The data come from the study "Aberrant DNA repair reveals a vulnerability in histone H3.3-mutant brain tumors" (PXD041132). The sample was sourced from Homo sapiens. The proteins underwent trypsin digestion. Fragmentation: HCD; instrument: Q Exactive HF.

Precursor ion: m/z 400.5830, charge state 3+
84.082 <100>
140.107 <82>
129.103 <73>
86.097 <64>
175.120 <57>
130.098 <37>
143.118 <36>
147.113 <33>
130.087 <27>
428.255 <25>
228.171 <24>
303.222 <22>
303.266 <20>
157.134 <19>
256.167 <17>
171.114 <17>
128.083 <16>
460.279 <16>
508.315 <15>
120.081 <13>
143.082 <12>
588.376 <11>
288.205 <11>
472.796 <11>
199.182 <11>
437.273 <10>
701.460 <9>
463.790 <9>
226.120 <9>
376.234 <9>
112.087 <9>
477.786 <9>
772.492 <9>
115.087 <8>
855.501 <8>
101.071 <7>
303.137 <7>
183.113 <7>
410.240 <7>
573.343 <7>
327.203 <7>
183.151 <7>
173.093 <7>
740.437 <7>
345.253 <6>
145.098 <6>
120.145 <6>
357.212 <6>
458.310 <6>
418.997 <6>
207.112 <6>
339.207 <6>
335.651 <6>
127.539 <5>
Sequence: K[Propionyl]AATALKDVVK
Conf.: likely
Runners-up: [Propionyl]-KAATALKDVVK - unlikely
The site of the modification is ambiguous.
Organism: Homo sapiens
Assignments for the leading candidate: 84.082 imm K-NH3 | 86.097 imm L/I | 129.103 y(1)-H2O | 130.087 y(1)-NH3 | 147.113 y(1) | 157.134 a(1) | 228.171 a(2) | 256.167 b(2) | 327.203 b(3) | 345.253 y(3) | 410.240 b(4)-H2O | 428.255 b(4) | 437.273 y(8)^2 | 460.279 y(4) | 463.790 y(9)-H2O^2 | 472.796 y(9)^2 | 477.786 b(9)^2 | 508.315 y(10)^2 | 588.376 y(5) | 701.460 y(6) | 772.492 y(7) | 855.501 b(8)